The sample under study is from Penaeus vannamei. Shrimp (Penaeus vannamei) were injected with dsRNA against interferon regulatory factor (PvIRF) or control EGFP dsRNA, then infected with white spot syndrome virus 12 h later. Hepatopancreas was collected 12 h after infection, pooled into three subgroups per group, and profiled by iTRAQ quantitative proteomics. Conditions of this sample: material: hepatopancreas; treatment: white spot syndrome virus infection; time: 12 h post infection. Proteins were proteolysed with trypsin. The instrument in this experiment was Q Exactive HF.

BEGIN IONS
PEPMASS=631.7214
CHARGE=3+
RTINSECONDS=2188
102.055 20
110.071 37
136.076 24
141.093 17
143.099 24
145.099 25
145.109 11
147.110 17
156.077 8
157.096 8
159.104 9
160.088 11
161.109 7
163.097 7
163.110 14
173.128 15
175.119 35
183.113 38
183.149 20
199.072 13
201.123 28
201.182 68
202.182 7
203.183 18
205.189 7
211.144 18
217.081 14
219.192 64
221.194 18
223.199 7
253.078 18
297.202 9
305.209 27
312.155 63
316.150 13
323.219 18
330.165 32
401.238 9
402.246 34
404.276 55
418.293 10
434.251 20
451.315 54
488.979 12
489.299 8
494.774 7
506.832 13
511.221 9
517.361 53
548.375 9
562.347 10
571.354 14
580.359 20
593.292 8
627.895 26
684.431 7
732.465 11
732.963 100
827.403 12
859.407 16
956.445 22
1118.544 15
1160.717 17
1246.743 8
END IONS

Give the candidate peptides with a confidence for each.
1) ISEVPLLEK[+304.2054]EK[+304.2054]	0.99

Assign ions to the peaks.
- 102.06: imm E
- 173.13: a2+
- 183.11: b2-H2O+
- 201.12: b2+
- 312.16: b3-H2O+
- 316.15: internal SEV
- 330.17: b3+
- 451.32: y1+
- 506.83: y3++
- 562.35: y2-H2O+
- 571.35: y4++
- 580.36: y2+
- 627.90: y5++
- 684.43: y6++
- 732.96: y7++

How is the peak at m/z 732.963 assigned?
m/z 732.963, ion y7++, the last 7 residues (PLLEKEK), charge 2+.

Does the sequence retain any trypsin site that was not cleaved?
The count is 1, after K9.

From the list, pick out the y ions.
y1, y2, y3, y4, y5, y6 and y7.

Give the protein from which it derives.
Peptidase S1 and S6 chymotrypsin/Hap (C7M84_019260, A0A3R7QBX6), residues 268 to 278.